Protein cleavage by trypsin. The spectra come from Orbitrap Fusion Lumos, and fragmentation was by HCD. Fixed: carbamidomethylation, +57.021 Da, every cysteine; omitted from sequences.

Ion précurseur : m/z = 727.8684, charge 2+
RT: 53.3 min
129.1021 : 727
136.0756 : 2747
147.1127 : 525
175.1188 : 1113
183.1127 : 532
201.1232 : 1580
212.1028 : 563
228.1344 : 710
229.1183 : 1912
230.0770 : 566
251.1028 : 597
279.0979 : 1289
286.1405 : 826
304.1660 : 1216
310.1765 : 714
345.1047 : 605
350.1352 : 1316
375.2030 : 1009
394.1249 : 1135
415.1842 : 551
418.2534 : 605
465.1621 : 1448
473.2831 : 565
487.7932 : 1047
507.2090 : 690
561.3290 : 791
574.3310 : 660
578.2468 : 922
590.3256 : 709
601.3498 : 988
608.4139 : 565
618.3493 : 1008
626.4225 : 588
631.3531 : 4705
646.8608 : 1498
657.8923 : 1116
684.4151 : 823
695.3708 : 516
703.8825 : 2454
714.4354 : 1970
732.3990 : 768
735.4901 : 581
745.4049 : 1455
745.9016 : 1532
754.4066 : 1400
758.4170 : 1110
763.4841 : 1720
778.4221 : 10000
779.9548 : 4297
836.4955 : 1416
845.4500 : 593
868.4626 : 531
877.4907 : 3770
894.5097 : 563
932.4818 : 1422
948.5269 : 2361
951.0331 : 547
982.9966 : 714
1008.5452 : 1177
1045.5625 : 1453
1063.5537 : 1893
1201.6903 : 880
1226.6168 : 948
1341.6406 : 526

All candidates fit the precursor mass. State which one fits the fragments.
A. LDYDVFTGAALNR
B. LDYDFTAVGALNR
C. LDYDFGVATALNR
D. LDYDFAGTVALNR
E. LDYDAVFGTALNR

Selected: E, LDYDAVFGTALNR.

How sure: 0.99
Peak identities:
y1 +R	175.1188
y4 +ALN	473.2831
y5 +T	574.3310
y6 +G	631.3531
y7 +F	778.4221
y8 +V	877.4907
y9 +A	948.5269
y10 +D	1063.5537
y11 +Y	1226.6168
y12 +D	1341.6406
b2 +LD	229.1183
b4 +YD	507.2090
b5 +A	578.2468
a2	201.1232
int LN	228.1344
int DY-CO	251.1028
int DY	279.0979
int DAV	286.1405
int VFG	304.1660
int YDA	350.1352
int AVFG	375.2030
int DYD	394.1249
int DYDA	465.1621
imm(Y)	136.0756